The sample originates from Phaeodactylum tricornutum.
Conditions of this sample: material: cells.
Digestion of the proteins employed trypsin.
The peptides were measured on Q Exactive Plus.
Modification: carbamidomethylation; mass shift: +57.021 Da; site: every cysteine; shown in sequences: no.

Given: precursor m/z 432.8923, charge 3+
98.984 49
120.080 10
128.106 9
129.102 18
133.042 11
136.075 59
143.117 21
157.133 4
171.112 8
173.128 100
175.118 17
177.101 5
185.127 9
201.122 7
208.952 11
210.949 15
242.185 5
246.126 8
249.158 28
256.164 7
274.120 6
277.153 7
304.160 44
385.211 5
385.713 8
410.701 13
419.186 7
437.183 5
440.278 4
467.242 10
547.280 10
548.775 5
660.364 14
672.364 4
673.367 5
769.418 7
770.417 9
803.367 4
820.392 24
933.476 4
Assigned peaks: 175.118: y1 +R; 304.160: y2 +E; 419.186: y3 +D; 547.280: y4 +K; 660.364: y5 +L; 820.392: y6 +C; 410.701: y6++; 933.476: y7 +L; 467.242: y7++; 548.775: y8++ +Y; 201.122: b2 +SI; 803.367: y6-NH3; 173.128: a2; 242.185: LK internal; 246.126: LC-CO internal; 249.158: IY-CO internal; 274.120: LC internal; 277.153: IY internal; 437.183: YLC internal; 133.042: Imm-C(cam); 136.075: Imm-Y
Best candidate: SIYLCLKDER, probability 0.99
Molecular formula: C56H93N15O18S
Matched intensity: 65%
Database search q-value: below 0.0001
Protein: Photosystem I assembly protein Ycf4 (ycf4, A0T0A2)
Residues whose order the peaks leave open: S1-I2